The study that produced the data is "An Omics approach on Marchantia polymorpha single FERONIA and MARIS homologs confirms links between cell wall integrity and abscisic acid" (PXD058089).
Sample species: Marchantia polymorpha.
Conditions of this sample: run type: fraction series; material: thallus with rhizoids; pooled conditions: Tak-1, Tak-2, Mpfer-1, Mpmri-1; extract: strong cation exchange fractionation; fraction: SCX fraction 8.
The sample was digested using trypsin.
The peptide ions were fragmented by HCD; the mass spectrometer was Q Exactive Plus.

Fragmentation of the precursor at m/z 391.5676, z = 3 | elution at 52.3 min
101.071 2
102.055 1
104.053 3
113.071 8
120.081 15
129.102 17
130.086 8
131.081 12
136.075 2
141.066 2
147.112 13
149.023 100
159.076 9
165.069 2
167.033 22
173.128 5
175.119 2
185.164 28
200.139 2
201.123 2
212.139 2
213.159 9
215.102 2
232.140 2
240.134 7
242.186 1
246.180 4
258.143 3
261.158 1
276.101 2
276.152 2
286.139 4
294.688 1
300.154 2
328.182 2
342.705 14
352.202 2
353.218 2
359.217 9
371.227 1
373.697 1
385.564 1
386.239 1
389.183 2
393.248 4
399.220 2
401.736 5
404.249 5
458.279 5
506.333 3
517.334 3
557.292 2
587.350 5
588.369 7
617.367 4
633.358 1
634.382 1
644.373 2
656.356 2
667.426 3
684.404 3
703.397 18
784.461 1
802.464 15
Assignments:
102.055 → imm(E)
129.102 → y1-H2O
130.086 → y1-NH3
131.081 → a2
141.066 → b2-H2O
147.112 → y1
159.076 → b2
240.134 → b3-H2O
258.143 → b3
276.152 → y2
286.139 → internal VDA
294.688 → y5(2+)
300.154 → internal DAL
352.202 → y6(2+)
353.218 → b4-H2O
371.227 → b4
385.564 → precursor-H2O(3+)
386.239 → y3-H2O
399.220 → internal IVDA
401.736 → y7(2+)
404.249 → y3
458.279 → y8(2+)
517.334 → y4
588.369 → y5
656.356 → b7
703.397 → y6
784.461 → y7-H2O
802.464 → y7
Proposed peptides:
1) GTVIVDALKEK 0.99
Mods: none
Elemental formula: C52H93N13O17
Mass error: -0.2 ppm
Intensity explained: 36%
Bonds covered: 9 of 10
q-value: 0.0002
Source protein: UTP--glucose-1-phosphate uridylyltransferase (AXG93_267s1180, A0A176VMI2)
Protein positions: 443-453
Species: Marchantia polymorpha
Order not fixed by the main ion series: G1-T2